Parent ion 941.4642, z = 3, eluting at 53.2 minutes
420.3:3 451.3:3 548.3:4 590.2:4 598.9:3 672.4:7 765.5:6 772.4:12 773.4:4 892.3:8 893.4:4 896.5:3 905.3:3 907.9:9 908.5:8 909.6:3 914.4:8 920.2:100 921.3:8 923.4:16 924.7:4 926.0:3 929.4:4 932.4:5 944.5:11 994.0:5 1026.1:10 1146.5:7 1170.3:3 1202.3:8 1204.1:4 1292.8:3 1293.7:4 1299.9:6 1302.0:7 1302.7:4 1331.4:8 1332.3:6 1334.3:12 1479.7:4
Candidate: (+304.21)-DNK(+304.21)ETFGEM(+15.99)SDGDVQEQLR
How sure: almost certain, 99%
Next best: none close
Modified residues: a TMTpro tag on the N-terminus, a TMTpro tag on K3 and oxidation on M9
Molecular formula: C105[13C]14H190N28[15N]4O44S
Calculated mass: 2821.3685 Da
Backbone bonds with an ion: 9 of 18
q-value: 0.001
Protein's organism: Homo sapiens
Peak identities:
420.3 3 b1
451.3 3 ?
548.3 4 b4(2+)
590.2 4 ?
598.9 3 b5(2+)
672.4 7 b6(2+)
765.5 6 b8(2+)
772.4 12 y6
773.4 4 y6 M+1
892.3 8 ?
893.4 4 ?
896.5 3 ?
905.3 3 ?
907.9 9 ?
908.5 8 ?
909.6 3 ?
914.4 8 ?
920.2 100 y16-H2O(2+)
921.3 8 ?
923.4 16 ?
924.7 4 ?
926.0 3 ?
929.4 4 ?
932.4 5 ?
944.5 11 y8
994.0 5 ?
1026.1 10 b13(2+)
1146.5 7 y10
1170.3 3 ?
1202.3 8 y18(2+)
1204.1 4 b16(2+)
1292.8 3 ?
1293.7 4 y11
1299.9 6 ?
1302.0 7 ?
1302.7 4 ?
1331.4 8 ?
1332.3 6 ?
1334.3 12 ?
1479.7 4 y13

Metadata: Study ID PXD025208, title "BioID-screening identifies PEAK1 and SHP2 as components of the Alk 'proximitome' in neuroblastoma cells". This sample is of Homo sapiens origin. Sample conditions: strain: neuroblastoma cell line expressing inducible ALK-BirA*; material: cells; extract: streptavidin pull-down of biotinylated proteins. The protease used was trypsin. Acquired on Orbitrap Fusion Lumos with CID. Fragment m/z values are accurate only to about 0.5.